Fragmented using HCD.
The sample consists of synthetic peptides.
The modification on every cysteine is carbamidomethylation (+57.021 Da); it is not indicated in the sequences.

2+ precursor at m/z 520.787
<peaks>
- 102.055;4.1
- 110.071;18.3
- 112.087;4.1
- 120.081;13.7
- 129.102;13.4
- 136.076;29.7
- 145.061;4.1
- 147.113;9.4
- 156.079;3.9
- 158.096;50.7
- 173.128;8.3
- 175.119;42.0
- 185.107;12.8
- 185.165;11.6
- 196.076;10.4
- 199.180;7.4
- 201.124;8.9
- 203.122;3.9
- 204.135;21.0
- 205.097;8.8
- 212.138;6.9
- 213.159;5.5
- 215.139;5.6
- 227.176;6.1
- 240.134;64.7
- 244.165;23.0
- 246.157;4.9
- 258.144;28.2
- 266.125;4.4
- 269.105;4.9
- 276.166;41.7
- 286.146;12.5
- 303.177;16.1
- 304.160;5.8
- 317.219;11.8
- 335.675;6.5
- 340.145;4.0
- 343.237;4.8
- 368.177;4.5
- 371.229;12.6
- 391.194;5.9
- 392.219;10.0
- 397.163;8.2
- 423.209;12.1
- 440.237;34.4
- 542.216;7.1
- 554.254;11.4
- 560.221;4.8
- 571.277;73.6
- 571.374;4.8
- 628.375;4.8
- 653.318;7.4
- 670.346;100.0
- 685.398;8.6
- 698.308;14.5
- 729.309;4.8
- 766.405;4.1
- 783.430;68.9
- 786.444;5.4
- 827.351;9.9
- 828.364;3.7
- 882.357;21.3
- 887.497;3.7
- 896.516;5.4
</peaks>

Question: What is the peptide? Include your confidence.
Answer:
* GSILVMHQR: 99%

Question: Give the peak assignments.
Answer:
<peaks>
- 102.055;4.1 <?>
- 110.071;18.3 <immonium H>
- 112.087;4.1 <immonium R-NH3>
- 120.081;13.7 <?>
- 129.102;13.4 <?>
- 136.076;29.7 <?>
- 145.061;4.1 <b2>
- 147.113;9.4 <?>
- 156.079;3.9 <?>
- 158.096;50.7 <?>
- 173.128;8.3 <int. SI-CO>
- 175.119;42.0 <y1>
- 185.107;12.8 <?>
- 185.165;11.6 <int. LV-CO>
- 196.076;10.4 <?>
- 199.180;7.4 <int. IL-CO>
- 201.124;8.9 <int. SI>
- 203.122;3.9 <?>
- 204.135;21.0 <?>
- 205.097;8.8 <?>
- 212.138;6.9 <?>
- 213.159;5.5 <int. LV>
- 215.139;5.6 <?>
- 227.176;6.1 <int. IL>
- 240.134;64.7 <b3-H2O>
- 244.165;23.0 <?>
- 246.157;4.9 <?>
- 258.144;28.2 <b3>
- 266.125;4.4 <int. HQ>
- 269.105;4.9 <int. MH>
- 276.166;41.7 <?>
- 286.146;12.5 <y4++>
- 303.177;16.1 <y2>
- 304.160;5.8 <?>
- 317.219;11.8 <?>
- 335.675;6.5 <y5++>
- 340.145;4.0 <?>
- 343.237;4.8 <?>
- 368.177;4.5 <int. VMH>
- 371.229;12.6 <b4>
- 391.194;5.9 <?>
- 392.219;10.0 <y6++>
- 397.163;8.2 <int. MHQ>
- 423.209;12.1 <y3-NH3>
- 440.237;34.4 <y3>
- 542.216;7.1 <?>
- 554.254;11.4 <y4-NH3>
- 560.221;4.8 <?>
- 571.277;73.6 <y4>
- 571.374;4.8 <?>
- 628.375;4.8 <?>
- 653.318;7.4 <y5-NH3>
- 670.346;100.0 <y5>
- 685.398;8.6 <?>
- 698.308;14.5 <?>
- 729.309;4.8 <?>
- 766.405;4.1 <y6-NH3>
- 783.430;68.9 <y6>
- 786.444;5.4 <?>
- 827.351;9.9 <?>
- 828.364;3.7 <?>
- 882.357;21.3 <?>
- 887.497;3.7 <?>
- 896.516;5.4 <y7>
</peaks>